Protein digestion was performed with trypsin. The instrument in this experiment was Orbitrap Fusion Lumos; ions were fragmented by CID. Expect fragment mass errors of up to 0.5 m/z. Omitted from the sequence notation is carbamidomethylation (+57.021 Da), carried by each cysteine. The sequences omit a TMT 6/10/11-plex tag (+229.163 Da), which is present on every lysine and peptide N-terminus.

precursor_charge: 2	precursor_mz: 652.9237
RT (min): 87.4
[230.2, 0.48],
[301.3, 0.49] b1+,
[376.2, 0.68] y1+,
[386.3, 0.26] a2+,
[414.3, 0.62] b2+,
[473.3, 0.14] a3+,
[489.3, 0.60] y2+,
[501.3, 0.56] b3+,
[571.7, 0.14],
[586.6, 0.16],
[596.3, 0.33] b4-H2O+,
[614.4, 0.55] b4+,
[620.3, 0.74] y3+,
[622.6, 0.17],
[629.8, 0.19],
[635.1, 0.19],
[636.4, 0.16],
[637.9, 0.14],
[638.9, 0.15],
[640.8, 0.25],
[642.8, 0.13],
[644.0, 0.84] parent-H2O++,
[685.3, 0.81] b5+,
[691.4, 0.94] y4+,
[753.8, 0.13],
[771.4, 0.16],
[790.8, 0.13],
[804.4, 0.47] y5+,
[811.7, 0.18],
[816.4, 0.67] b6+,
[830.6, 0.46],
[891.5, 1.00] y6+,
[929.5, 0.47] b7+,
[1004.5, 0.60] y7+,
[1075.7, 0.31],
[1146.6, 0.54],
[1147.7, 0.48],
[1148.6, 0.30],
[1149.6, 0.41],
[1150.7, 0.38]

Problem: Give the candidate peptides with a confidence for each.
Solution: ALSLAMLK
Reliability: 99%